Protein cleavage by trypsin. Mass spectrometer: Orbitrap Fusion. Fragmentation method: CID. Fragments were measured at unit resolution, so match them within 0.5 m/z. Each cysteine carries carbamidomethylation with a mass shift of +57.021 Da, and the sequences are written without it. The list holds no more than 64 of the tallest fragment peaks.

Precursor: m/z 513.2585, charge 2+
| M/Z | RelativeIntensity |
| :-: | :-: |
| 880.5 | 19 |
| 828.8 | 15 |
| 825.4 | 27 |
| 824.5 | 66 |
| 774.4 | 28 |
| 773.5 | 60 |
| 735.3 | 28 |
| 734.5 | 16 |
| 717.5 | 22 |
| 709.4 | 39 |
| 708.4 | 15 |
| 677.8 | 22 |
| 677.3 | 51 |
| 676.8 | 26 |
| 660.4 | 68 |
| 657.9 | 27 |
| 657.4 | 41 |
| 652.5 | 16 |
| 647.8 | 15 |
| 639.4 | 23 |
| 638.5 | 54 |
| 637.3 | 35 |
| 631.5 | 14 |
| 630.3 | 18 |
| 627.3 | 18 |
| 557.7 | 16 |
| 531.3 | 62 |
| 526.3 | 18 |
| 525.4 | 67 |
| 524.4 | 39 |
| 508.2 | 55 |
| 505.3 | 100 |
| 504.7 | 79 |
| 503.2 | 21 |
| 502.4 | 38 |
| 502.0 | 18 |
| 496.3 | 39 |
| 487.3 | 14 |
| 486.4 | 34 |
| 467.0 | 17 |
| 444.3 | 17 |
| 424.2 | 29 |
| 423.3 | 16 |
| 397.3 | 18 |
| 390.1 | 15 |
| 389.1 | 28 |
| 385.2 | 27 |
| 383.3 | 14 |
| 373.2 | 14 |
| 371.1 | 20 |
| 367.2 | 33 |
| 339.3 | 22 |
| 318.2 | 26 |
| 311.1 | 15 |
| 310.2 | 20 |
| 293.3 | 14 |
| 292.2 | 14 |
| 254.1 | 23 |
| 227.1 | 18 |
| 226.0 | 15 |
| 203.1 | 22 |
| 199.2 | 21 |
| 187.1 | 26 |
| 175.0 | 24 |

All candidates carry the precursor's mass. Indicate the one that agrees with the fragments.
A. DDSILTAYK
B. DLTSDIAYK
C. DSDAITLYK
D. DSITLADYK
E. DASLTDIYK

C; DSDAITLYK.

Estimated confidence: very strong
Annotation: 524.4 is y4 | 637.3 is y5 | 389.1 is b4 | 318.2 is b3 | 175.0 is a2 | 203.1 is b2 | 310.2 is y2 | 371.1 is b4-H2O | 423.3 is y3 | 708.4 is y6 | 292.2 is y2-H2O